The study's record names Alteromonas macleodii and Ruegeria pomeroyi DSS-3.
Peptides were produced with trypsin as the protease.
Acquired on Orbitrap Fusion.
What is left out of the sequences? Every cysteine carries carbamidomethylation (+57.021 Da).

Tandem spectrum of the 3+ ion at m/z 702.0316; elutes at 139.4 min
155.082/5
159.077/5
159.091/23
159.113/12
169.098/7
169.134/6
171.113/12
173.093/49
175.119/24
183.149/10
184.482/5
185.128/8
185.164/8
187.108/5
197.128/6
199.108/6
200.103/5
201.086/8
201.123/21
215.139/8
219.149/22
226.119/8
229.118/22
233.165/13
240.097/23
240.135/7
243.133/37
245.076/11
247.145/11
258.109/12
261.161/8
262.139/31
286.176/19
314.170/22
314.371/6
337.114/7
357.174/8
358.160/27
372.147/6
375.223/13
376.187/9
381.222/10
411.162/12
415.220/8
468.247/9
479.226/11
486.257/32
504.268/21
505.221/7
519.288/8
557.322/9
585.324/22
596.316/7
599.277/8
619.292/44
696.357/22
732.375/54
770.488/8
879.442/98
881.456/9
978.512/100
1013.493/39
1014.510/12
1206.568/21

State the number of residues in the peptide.
Number of residues: 19.

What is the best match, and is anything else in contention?
- TALEAVEQNGIVFLDEIDK [near certain]

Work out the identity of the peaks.
978.512 y8
879.442 y7
732.375 y6
173.093 b2
619.292 y5
1013.493 b10
243.133 int. LE
486.257 b5
262.139 y2
358.160 int. LDE
240.097 int. EQ-H2O
314.170 int. ALE
219.149 int. VF-CO
696.357 prec-NH3³⁺
585.324 b6
229.118 int. VE
201.123 int. VE-CO
504.268 y4
286.176 b3
233.165 int. FL-CO
375.223 y3
258.109 int. EQ
171.113 int. AV
245.076 int. DE
247.145 int. VF
468.247 b5-H2O
376.187 int. FLD
415.220 b4
215.139 int. LE-CO
201.086 int. EA
185.128 int. AL
357.174 int. VEQ
261.161 int. FL
155.082 b2-H2O

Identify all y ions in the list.
y2, y3, y4, y5, y6, y7 and y8.

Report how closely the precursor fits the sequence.
m/z calculated: 702.0318. Resulting error: -0.3 ppm.